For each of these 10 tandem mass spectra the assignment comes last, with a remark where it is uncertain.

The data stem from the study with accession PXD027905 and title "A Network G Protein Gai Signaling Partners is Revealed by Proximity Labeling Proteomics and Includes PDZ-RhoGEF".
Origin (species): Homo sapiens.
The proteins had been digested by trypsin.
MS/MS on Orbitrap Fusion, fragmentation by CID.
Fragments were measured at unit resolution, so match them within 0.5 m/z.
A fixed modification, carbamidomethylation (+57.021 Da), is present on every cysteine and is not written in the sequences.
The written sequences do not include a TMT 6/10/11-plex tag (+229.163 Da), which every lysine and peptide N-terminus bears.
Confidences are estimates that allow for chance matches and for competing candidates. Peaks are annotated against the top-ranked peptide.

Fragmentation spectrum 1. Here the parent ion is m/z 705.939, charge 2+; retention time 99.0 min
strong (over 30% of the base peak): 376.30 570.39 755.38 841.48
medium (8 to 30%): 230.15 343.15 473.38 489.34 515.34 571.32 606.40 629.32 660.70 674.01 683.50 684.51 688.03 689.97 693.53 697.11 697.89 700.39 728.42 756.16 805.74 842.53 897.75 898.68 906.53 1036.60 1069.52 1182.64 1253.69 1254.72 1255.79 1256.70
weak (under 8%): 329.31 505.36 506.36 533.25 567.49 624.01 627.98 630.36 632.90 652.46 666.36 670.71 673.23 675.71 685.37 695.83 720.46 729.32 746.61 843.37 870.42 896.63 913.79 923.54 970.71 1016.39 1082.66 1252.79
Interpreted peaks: y1 at 376.30, y2 at 473.38, y3 at 570.39, y4 at 683.50, y6 at 896.63, y8 at 1082.66, b1 at 329.31, b3 at 515.34, b4 at 629.32, b5 at 728.42, b6 at 841.48, y4-17 at 666.36, a5 at 700.39, precursor-18^2+ at 697.11, y3 isotope at 571.32, b4 isotope at 630.36, b5 isotope at 729.32, b6 isotope at 842.53
Shortlist:
#1 VGENVLPPK (prob. 0.99)

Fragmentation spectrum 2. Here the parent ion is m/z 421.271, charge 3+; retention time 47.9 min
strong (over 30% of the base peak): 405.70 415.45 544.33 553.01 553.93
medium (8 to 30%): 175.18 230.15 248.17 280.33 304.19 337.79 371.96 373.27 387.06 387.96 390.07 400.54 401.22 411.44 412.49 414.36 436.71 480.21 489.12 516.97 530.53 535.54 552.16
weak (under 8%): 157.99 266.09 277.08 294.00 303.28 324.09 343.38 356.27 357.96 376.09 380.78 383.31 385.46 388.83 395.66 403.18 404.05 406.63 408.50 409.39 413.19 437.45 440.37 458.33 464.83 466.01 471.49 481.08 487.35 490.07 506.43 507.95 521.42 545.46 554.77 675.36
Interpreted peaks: y1 at 175.18, y3 at 390.07, y4 at 489.12, y6 at 675.36, b2^2+ at 337.79, b3^2+ at 387.06, b4^2+ at 436.71, b5^2+ at 480.21, b6^2+ at 544.33, precursor-18^3+ at 415.45, y4 isotope at 490.07
Shortlist:
#1 KSVVSQR (prob. 0.99)

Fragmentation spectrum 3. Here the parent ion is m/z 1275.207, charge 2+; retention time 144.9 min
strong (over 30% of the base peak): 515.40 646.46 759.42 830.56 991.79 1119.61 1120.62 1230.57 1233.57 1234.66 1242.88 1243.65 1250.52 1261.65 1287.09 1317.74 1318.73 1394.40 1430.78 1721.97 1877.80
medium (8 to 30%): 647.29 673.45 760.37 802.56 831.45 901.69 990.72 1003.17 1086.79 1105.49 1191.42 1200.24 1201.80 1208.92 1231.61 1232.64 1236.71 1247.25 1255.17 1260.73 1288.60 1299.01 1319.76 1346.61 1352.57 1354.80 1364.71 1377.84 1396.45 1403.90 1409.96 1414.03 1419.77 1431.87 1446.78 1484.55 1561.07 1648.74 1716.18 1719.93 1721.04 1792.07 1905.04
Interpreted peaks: y4 at 673.45, y5 at 802.56, y6 at 901.69, y8 at 1086.79, y10 at 1260.73, y11 at 1317.74, y12 at 1430.78, y14 at 1719.93, b3 at 515.40, b4 at 646.46, b5 at 759.42, b6 at 830.56, b7 at 990.72, b8 at 1119.61, b14 at 1648.74, b4 isotope at 647.29, b5 isotope at 760.37, y11 isotope at 1318.73, y12 isotope at 1431.87, y14 isotope at 1721.04
Shortlist:
#1 TALMLACEIGSSNAVEALIK (prob. 0.99)

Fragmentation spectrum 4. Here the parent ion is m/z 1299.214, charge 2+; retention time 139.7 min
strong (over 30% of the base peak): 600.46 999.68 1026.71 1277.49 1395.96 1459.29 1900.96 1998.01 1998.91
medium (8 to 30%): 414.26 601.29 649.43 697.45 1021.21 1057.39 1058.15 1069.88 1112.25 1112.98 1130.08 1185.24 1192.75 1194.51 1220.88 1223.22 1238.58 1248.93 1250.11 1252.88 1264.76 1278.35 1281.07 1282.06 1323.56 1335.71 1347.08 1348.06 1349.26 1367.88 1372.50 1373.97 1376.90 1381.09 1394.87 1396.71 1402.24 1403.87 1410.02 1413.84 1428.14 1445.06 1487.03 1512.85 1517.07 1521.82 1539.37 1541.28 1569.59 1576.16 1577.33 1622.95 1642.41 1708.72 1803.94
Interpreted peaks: y16 at 1803.94, y17 at 1900.96, y18 at 1998.01, y18^2+ at 999.68, b2 at 414.26, b3 at 600.46, b4 at 697.45, b3 isotope at 601.29, y18 isotope at 1998.91
Shortlist:
#1 IAWPPPTELGSSGSALEEGIK (prob. 0.60)
#2 another sequence or form (prob. 0.40)

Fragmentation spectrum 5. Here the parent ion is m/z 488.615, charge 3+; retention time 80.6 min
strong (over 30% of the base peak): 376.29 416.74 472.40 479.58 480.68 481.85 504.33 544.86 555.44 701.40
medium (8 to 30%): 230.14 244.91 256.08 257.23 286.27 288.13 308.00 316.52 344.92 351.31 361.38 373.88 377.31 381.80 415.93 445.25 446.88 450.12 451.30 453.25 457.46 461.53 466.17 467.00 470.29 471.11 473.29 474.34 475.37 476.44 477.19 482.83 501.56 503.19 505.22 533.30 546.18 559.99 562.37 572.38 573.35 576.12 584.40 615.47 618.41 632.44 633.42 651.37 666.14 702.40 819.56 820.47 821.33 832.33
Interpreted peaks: y1 at 376.29, y2 at 504.33, y3 at 632.44, y5^2+ at 446.88, b3 at 572.38, b4 at 701.40, b4^2+ at 351.31, b5^2+ at 416.74, b7^2+ at 544.86, y1 isotope at 377.31, y3 isotope at 633.42, b4 isotope at 702.40
Shortlist:
#1 TIQEMQQK (prob. 0.80)
#2 another sequence or form (prob. 0.20)

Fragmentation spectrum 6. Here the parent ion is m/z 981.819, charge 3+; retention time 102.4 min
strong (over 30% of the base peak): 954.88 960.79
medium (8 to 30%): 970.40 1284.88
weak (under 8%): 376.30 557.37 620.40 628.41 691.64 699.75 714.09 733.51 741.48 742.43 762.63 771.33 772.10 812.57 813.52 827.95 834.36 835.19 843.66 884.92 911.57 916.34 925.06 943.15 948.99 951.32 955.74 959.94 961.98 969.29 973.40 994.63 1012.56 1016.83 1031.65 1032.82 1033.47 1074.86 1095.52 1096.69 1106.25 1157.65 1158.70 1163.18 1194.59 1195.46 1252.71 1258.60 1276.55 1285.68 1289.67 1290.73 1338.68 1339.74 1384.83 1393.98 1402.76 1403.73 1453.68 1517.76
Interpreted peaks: y1 at 376.30, y3 at 620.40, y4 at 733.51, y7 at 1095.52, y10 at 1402.76, y11 at 1517.76, y12^2+ at 827.95, y13^2+ at 884.92, b3 at 557.37, b4 at 628.41, b5 at 741.48, b6 at 812.57, b7 at 911.57, b8 at 1012.56, b10 at 1289.67, b11^2+ at 714.09, b15^2+ at 925.06, b18^2+ at 1106.25, b21^2+ at 1284.88, b9-18 at 1157.65, b5 isotope at 742.43, b6 isotope at 813.52, b10 isotope at 1290.73, y10 isotope at 1403.73
Shortlist:
#1 NNVAIAVTYNHDGSYSM[Oxidation]QIEDK (prob. 0.99)

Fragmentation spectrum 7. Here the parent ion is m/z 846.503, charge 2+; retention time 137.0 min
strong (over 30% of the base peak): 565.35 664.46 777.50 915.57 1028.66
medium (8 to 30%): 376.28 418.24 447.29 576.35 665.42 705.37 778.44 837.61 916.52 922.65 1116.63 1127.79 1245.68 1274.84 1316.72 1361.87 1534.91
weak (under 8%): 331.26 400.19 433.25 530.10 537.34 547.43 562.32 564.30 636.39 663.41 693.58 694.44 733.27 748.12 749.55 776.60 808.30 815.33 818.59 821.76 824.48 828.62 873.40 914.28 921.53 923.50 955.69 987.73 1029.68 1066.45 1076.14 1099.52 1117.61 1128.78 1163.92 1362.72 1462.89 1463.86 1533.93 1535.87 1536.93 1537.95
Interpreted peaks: y1 at 376.28, y2 at 447.29, y3 at 576.35, y4 at 705.37, y5 at 818.59, y6 at 915.57, y7 at 1028.66, y8 at 1127.79, y8^2+ at 564.30, y9 at 1274.84, y10 at 1361.87, b1 at 331.26, b2 at 418.24, b3 at 565.35, b4 at 664.46, b5 at 777.50, b7 at 987.73, b8 at 1116.63, b9 at 1245.68, b10 at 1316.72, b2-18 at 400.19, b3-18 at 547.43, a3 at 537.34, a4 at 636.39, a5 at 749.55, precursor-18^2+ at 837.61, b4 isotope at 665.42, b5 isotope at 778.44, y6 isotope at 916.52, y7 isotope at 1029.68, b8 isotope at 1117.61, y8 isotope at 1128.78, y10 isotope at 1362.72
Shortlist:
#1 TSFVLPLEEAK (prob. 0.99)

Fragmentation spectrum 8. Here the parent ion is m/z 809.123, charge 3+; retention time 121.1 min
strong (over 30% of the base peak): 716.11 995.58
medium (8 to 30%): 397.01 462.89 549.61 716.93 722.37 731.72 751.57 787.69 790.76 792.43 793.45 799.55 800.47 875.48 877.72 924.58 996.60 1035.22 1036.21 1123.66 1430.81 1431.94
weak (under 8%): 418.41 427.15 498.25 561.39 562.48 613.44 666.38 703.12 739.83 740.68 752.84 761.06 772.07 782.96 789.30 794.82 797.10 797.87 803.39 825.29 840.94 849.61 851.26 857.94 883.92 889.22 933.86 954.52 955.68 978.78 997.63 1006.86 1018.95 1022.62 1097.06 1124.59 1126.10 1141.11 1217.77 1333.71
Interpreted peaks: y7 at 792.43, y7^2+ at 397.01, y10 at 1123.66, y12 at 1333.71, y13 at 1430.81, y13^2+ at 716.11, y14^2+ at 751.57, b8 at 924.58, b8^2+ at 462.89, b9 at 995.58, b21^2+ at 1126.10, b6-18 at 722.37, b9 isotope at 996.60, y10 isotope at 1124.59, y13 isotope at 1431.94
Shortlist:
#1 AAAPLSIAAPPLPAYPPAHSQR (prob. 0.90)

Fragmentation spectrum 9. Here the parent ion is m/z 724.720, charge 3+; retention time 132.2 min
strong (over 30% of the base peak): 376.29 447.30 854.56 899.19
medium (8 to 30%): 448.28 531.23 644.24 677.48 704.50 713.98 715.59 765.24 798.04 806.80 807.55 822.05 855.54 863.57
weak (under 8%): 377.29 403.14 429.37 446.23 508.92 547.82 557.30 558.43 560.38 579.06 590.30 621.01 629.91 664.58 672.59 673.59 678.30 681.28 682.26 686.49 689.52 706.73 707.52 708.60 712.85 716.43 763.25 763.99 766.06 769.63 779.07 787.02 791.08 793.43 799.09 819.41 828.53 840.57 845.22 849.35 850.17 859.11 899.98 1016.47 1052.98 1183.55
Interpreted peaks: y1 at 376.29, y4 at 704.50, y5 at 819.41, y7^2+ at 531.23, b3 at 557.30, b10^2+ at 677.48, b14^2+ at 899.19, y3-18 at 558.43, y4-18 at 686.49, y9-18^2+ or y9-17^2+ at 644.24, y1 isotope at 377.29
Shortlist:
#1 TEPVPDQDELDQLSK (prob. 0.90)

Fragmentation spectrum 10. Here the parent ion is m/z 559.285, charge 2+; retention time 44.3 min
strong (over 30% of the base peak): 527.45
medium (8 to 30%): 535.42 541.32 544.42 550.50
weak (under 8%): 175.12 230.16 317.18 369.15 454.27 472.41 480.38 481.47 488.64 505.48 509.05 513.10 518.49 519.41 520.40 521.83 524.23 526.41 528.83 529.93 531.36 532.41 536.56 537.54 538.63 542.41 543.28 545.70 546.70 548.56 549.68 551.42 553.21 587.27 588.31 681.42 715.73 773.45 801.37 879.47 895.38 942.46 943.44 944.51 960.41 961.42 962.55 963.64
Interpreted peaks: y1 at 175.12, b6 at 943.44, b6 isotope at 944.51
Shortlist:
#1 SHNLM[Oxidation]DR (prob. 0.90)